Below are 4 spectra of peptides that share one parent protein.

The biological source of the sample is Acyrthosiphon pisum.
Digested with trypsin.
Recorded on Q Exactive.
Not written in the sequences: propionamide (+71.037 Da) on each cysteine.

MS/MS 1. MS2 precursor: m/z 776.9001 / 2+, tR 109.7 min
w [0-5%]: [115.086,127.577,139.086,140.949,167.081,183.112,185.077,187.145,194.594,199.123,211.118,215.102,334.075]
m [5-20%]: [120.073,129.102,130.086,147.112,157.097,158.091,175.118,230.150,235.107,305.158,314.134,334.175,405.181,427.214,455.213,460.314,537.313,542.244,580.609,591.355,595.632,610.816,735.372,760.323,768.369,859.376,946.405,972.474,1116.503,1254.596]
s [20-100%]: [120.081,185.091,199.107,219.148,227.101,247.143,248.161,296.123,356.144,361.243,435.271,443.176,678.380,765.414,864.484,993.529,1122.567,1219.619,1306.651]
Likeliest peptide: VFSPEEVSSMVLTK
Match confidence: secure, 99%
Fragment ions:
mz,ion
120.081,immonium F
129.102,y(1)-H2O
130.086,y(1)-NH3
147.112,y(1)
157.097,internal-SP-CO
167.081,internal-SP-H2O
185.091,internal-SP
199.107,internal-PE-CO
219.148,a(2)
227.101,internal-PE
230.150,y(2)-H2O
235.107,internal-FS
247.143,b(2)
248.161,y(2)
296.123,internal-SPE-H2O
314.134,internal-SPE
334.175,b(3)
356.144,internal-PEE
361.243,y(3)
405.181,internal-VSSM
443.176,internal-SPEE
455.213,internal-PEEV
460.314,y(4)
542.244,internal-PEEVS
591.355,y(5)
678.380,y(6)
765.414,y(7)
864.484,y(8)
993.529,y(9)
1122.567,y(10)
1219.619,y(11)
1306.651,y(12)

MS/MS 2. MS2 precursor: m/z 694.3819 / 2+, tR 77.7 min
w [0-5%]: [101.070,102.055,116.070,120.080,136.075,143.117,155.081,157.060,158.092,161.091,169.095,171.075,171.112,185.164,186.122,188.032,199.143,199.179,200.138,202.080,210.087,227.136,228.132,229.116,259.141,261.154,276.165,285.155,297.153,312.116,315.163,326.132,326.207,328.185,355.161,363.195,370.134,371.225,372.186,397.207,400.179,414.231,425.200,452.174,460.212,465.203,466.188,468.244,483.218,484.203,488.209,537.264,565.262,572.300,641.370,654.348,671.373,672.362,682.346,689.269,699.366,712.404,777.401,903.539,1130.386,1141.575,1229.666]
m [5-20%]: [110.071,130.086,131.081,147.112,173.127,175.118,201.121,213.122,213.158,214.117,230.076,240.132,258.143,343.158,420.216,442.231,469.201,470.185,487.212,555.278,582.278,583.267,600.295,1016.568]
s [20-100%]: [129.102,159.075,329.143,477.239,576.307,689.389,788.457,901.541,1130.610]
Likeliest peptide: SAVNDIVLVGGSTR
Match confidence: secure, 99%
Fragment ions:
mz,ion
131.081,a(2)
143.117,internal-AV-CO
158.092,y(1)-NH3
159.075,b(2)
171.112,internal-AV
175.118,y(1)
185.164,internal-IV-CO
186.122,internal-VN-CO
201.121,internal-DI-CO
202.080,internal-GGS
213.158,internal-IV
214.117,internal-VN
229.116,internal-DI
230.076,internal-ND
240.132,b(3)-H2O
258.143,b(3)
259.141,y(2)-NH3
276.165,y(2)
285.155,internal-AVN
328.185,internal-DIV
329.143,internal-VND
343.158,internal-NDI
355.161,b(4)-NH3
363.195,y(3)
372.186,b(4)
400.179,internal-AVND
420.216,y(4)
460.212,y(5)-NH3
469.201,b(5)-H2O
470.185,b(5)-NH3
477.239,y(5)
487.212,b(5)
572.300,a(6)
576.307,y(6)
583.267,b(6)-NH3
600.295,b(6)
671.373,y(7)-H2O
672.362,y(7)-NH3
689.389,y(7)
699.366,b(7)
788.457,y(8)
901.541,y(9)
1016.568,y(10)
1130.610,y(11)
1229.666,y(12)

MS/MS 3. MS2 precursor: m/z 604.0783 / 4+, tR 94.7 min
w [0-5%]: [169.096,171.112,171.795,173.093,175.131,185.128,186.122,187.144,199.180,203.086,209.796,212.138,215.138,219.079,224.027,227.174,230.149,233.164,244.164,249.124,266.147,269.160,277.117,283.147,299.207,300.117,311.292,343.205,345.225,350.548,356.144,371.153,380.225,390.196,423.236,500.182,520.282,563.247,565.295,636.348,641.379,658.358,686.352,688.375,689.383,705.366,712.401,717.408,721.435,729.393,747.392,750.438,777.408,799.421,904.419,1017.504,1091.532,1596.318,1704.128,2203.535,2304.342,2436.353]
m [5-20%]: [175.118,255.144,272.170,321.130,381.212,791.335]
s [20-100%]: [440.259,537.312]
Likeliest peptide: AM(ox)TKDNNLLGKFELTAIPPAPR
Match confidence: secure, 99%
Fragment ions:
mz,ion
169.096,internal-PA
171.112,internal-LG
173.093,internal-TA
175.118,y(1)
185.128,internal-AI
186.122,internal-GK
187.144,internal-LT-CO
199.180,internal-LL-CO
212.138,internal-TK-H2O
215.138,internal-LT
219.079,b(2)
227.174,internal-LL
230.149,internal-TK
249.124,internal-FE-CO
255.144,y(2)-NH3
266.147,internal-PPA
269.160,y(5)^2
272.170,y(2)
277.117,internal-FE
299.207,internal-LGK
343.205,y(3)
423.236,y(4)-NH3
440.259,y(4)
520.282,y(5)-NH3
537.312,y(5)
563.247,b(5)
721.435,y(7)
791.335,b(7)
904.419,b(8)
1017.504,b(9)

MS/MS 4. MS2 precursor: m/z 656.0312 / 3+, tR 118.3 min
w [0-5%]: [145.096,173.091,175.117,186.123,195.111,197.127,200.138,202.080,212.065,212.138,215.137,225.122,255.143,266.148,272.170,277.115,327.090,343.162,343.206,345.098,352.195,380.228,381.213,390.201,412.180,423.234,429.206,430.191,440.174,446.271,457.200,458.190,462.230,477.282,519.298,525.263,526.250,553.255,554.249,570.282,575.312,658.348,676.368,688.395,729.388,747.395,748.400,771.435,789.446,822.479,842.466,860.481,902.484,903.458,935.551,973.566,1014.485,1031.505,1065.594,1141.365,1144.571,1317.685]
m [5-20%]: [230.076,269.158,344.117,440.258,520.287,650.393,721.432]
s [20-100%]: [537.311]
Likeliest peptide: DNNLLGKFELTAIPPAPR
Match confidence: secure, 99%
Fragment ions:
mz,ion
145.096,internal-TA-CO
173.091,internal-TA
175.117,y(1)
186.123,internal-GK
195.111,internal-PP
197.127,internal-LT-H2O
202.080,a(2)
212.065,b(2)-H2O
215.137,internal-LT
230.076,b(2)
255.143,y(2)-NH3
266.148,internal-PPA
269.158,y(5)^2
272.170,y(2)
277.115,internal-FE
327.090,b(3)-NH3
343.206,y(3)
344.117,b(3)
390.201,internal-FEL
423.234,y(4)-NH3
429.206,a(4)
440.174,b(4)-NH3
440.258,y(4)
446.271,internal-LGKF
457.200,b(4)
462.230,internal-GKFE
520.287,y(5)-NH3
537.311,y(5)
553.255,b(5)-NH3
570.282,b(5)
650.393,y(6)
721.432,y(7)
822.479,y(8)
860.481,y(16)-NH3^2
935.551,y(9)
1014.485,b(9)-NH3
1031.505,b(9)

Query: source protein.
Heat shock 70 kDa protein cognate 4 (A0A8R2A5A3).

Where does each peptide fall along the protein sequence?
VFSPEEVSSMVLTK (114-127), SAVNDIVLVGGSTR (330-343), AMTKDNNLLGKFELTAIPPAPR (449-470), DNNLLGKFELTAIPPAPR (453-470).

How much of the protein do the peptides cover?
8% (50 of 661 residues).